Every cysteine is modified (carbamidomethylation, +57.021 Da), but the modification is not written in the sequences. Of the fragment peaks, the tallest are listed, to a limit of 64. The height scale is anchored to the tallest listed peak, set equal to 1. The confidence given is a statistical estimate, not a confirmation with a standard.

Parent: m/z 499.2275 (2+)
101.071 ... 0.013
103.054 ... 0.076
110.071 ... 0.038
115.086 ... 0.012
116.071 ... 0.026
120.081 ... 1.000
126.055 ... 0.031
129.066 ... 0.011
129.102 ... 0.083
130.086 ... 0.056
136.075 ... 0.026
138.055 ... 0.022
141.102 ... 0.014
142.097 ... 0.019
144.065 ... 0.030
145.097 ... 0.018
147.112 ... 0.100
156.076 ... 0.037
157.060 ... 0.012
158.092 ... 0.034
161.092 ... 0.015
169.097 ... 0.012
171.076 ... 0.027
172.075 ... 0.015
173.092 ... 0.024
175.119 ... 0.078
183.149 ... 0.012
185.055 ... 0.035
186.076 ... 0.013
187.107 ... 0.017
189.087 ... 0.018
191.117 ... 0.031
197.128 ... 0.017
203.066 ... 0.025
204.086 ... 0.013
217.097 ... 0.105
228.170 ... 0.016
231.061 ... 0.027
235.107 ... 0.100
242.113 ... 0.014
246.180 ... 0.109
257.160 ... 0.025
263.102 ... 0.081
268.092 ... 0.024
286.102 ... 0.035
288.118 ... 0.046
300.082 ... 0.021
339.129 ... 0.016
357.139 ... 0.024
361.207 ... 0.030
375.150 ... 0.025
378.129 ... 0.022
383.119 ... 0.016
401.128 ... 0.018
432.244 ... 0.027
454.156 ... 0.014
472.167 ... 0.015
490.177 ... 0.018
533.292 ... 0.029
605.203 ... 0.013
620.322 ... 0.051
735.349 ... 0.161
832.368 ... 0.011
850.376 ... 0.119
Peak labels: 120.081 (immonium F), 129.102 (y(1)-H2O), 130.086 (y(1)-NH3), 145.097 (int(TA-CO)), 147.112 (y(1)), 161.092 (int(ST-CO)), 171.076 (int(ST-H2O)), 173.092 (int(TA)), 185.055 (int(DS-H2O)), 189.087 (int(ST)), 203.066 (int(DS)), 228.170 (y(2)-H2O), 231.061 (int(DD)), 235.107 (a(2)), 246.180 (y(2)), 263.102 (b(2)), 288.118 (int(TAD)), 361.207 (y(3)), 375.150 (int(DSTA)), 378.129 (b(3)), 432.244 (y(4)), 533.292 (y(5)), 620.322 (y(6)), 735.349 (y(7)), 832.368 (y(8)-H2O), 850.376 (y(8))
Leading candidate: FDDSTADVK (confidence 99%)
Mods: none
Elemental formula: C42H64N10O18
Theoretical neutral mass: 996.4400 Da
Bonds covered: 8 of 8
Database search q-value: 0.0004
Source protein: Bm12868 (Bm12868, A0A0K0IW34)
Location: 73-81
Taxon: Brugia malayi
Neutral mass: 996.440 Da
Residues the ladder does not order: none

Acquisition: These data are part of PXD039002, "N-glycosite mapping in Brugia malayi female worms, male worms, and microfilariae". The sample comes from Brugia malayi. Peptides were produced with trypsin as the protease. The peptide ions were fragmented by HCD; the mass spectrometer was Q Exactive.